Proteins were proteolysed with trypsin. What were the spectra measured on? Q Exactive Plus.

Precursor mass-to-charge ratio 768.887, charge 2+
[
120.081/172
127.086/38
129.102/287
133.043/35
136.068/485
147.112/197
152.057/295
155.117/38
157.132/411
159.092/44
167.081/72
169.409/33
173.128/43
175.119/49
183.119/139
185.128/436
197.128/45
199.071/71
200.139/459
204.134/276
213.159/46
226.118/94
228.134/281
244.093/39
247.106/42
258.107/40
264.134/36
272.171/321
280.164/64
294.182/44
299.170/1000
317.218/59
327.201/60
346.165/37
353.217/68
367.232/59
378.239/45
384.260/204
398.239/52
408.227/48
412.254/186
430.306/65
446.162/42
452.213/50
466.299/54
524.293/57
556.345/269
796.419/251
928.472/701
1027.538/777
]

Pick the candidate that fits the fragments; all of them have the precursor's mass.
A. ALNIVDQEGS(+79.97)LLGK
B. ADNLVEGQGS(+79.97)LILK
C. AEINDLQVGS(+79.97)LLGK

A, sequence ALNIVDQEGS(+79.97)LLGK. Matched b and y ions stand at 6 for A, 1 for B and 4 for C.

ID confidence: confident
Peak identities: 129.102 [y1-H2O]; 147.112 [y1]; 157.132 [a2]; 185.128 [b2]; 200.139 [int. LN-CO]; 204.134 [y2]; 213.159 [int. IV]; 228.134 [int. LN]; 244.093 [int. DQ]; 258.107 [int. QE]; 299.170 [b3]; 317.218 [y3]; 327.201 [int. NIV]; 384.260 [a4]; 412.254 [b4]; 556.345 [y6-H3PO4]; 928.472 [y9-H3PO4]; 1027.538 [y10-H3PO4]